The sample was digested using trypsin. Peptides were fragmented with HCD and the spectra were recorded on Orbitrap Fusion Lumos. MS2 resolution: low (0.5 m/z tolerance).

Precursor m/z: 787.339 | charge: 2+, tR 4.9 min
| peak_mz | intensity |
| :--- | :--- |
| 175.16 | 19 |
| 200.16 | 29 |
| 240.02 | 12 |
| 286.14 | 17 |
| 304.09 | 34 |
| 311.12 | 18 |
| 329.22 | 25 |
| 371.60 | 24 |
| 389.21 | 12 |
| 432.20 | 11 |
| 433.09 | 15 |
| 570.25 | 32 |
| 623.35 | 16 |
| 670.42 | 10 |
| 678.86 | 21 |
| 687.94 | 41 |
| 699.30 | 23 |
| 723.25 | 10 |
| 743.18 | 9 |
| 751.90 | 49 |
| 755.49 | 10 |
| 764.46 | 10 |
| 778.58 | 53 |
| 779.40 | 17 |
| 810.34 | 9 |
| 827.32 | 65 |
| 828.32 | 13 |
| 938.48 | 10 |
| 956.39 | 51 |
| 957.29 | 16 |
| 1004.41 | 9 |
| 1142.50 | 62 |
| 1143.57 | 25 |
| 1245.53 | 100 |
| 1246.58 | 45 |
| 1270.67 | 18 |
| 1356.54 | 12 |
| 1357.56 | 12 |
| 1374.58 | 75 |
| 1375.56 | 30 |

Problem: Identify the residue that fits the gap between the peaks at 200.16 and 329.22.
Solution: Measured gap 129.06 versus residue mass 129.04: a match to glutamate (E).

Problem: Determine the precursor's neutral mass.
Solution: 1572.663 Da, obtained as 2 × (m/z − 1.00728).

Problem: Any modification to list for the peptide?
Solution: No.

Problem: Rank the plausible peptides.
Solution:
1. AKECWEQEHEER, near certain, 99%

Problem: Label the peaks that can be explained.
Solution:
1245.53,y9
1374.58,y10
827.32,y6
1142.50,y8
778.58,precursor-H2O 2+
956.39,y7
751.90,y11 2+
1246.58,y9 isotope
687.94,y10 2+
304.09,y2
570.25,y4
1375.56,y10 isotope
200.16,b2
1143.57,y8 isotope
329.22,b3
699.30,y5
678.86,y10-H2O 2+
175.16,y1
1270.67,b10
311.12,b3-H2O
286.14,y2-H2O
623.35,y9 2+
957.29,y7 isotope
433.09,y3
828.32,y6 isotope
1357.56,y10-NH3
1356.54,y10-H2O
432.20,b4
938.48,y7-H2O
1004.41,b8
810.34,y6-NH3

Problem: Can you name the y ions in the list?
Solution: y1, y2, y3, y4, y5, y6, y7, y8, y9, y10 and y11.

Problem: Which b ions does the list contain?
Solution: b2, b3, b4, b8 and b10.

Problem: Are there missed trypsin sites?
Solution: 1: after K2.